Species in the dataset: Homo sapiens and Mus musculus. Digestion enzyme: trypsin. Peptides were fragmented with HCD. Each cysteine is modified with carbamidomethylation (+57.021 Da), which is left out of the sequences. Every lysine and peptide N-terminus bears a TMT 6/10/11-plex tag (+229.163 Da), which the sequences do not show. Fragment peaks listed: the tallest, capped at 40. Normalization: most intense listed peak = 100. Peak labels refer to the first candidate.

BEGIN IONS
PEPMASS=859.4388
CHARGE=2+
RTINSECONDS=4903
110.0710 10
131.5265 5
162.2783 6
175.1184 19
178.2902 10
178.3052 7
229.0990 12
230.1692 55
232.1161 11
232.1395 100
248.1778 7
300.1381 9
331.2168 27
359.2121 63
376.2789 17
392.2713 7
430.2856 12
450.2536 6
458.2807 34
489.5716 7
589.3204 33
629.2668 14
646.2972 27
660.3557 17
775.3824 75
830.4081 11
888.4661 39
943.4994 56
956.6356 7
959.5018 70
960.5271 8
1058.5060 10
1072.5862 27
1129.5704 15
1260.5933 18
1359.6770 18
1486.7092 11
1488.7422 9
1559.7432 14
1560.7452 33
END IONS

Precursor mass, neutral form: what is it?
It comes to 1716.863 Da, via (m/z − 1.00728) × 2.

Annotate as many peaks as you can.
175.1184 y1 | 229.0990 int. PM | 230.1692 cleaved tag | 232.1395 y2 | 300.1381 int. PMA | 331.2168 a1 | 359.2121 b1 | 430.2856 a2 | 458.2807 b2 | 589.3204 b3 | 629.2668 y6-NH3 | 646.2972 y6 | 660.3557 b4 | 775.3824 b5 | 830.4081 y8 | 888.4661 b6 | 943.4994 y9 | 959.5018 b7 | 1072.5862 b8 | 1129.5704 y11 | 1260.5933 y12 | 1359.6770 y13

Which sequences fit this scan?
1. EVMADLALPMADGR (prob. 90%)

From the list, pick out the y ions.
y1, y2, y6, y8, y9, y11, y12 and y13.